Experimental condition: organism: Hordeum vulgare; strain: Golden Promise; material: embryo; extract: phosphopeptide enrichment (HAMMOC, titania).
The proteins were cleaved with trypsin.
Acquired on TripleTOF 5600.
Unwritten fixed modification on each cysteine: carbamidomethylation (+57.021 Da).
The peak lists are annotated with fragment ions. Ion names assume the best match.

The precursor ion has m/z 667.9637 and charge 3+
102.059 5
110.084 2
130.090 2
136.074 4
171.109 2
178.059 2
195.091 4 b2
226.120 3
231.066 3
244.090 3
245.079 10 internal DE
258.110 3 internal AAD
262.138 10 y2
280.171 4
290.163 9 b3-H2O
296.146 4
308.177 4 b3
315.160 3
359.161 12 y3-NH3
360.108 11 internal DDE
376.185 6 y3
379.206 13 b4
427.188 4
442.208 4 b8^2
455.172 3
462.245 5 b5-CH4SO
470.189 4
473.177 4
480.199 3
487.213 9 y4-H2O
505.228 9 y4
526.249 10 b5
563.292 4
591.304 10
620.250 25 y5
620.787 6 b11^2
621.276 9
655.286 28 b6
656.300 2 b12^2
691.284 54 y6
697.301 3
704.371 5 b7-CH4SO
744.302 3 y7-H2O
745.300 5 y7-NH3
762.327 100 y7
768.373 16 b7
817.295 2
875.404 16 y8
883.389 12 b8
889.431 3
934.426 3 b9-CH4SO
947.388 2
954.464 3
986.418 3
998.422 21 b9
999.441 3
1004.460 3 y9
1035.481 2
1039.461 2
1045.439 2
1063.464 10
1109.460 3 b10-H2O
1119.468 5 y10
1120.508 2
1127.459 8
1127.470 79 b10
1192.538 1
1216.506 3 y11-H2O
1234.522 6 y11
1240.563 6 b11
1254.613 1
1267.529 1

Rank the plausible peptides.
HGLAM(+15.99)EIDDEIAADENDK (99%)